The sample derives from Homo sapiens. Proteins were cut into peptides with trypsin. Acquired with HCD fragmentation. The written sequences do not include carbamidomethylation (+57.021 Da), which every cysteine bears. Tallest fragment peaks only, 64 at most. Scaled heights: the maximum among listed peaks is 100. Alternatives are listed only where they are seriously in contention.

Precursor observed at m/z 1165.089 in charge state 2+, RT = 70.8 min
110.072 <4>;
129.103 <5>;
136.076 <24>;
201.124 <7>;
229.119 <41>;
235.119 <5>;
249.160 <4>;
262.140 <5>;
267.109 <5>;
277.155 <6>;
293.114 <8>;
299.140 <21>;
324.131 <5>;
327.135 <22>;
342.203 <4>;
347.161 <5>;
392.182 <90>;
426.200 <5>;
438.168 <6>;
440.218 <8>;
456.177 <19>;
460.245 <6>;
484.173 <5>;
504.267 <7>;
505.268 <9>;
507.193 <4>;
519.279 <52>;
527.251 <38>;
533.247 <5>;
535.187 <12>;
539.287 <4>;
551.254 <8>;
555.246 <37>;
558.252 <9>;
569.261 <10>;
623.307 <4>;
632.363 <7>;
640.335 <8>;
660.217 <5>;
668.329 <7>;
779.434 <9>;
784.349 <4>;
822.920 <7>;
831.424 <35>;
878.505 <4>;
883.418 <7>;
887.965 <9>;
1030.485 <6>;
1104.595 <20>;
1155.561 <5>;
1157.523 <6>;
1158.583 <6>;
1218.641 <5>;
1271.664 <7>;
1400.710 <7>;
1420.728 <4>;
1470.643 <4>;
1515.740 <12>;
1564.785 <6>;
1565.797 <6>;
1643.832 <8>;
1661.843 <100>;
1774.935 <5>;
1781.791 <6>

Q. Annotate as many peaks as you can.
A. y2 at 262.140, y4 at 504.267, y5 at 632.363, y6 at 779.434, y7 at 878.505, y9 at 1104.595, y10 at 1218.641, y12 at 1420.728, y14 at 1564.785, y15 at 1661.843, y15++ at 831.424, y16 at 1774.935, y16++ at 887.965, b2 at 229.119, b3 at 392.182, b4 at 555.246, b5 at 668.329, y1-H2O at 129.103, y15-H2O at 1643.832, y15-NH3++ at 822.920, a2 at 201.124, a4 at 527.251, a5 at 640.335, internal YI-CO at 249.160, internal YI at 277.155, internal EY at 293.114, internal YY-CO at 299.140, internal YY at 327.135, internal EYY-H2O at 438.168, internal YYI at 440.218, internal EYY at 456.177, internal PGSTTN at 558.252, internal EYYI at 569.261, immonium Y at 136.076, y14 isotope at 1565.797

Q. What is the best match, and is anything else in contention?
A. VEYYIPGSTTNPEVFKLEDK (confidence 99%)

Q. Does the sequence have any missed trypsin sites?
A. Total missed: 1 (after K16).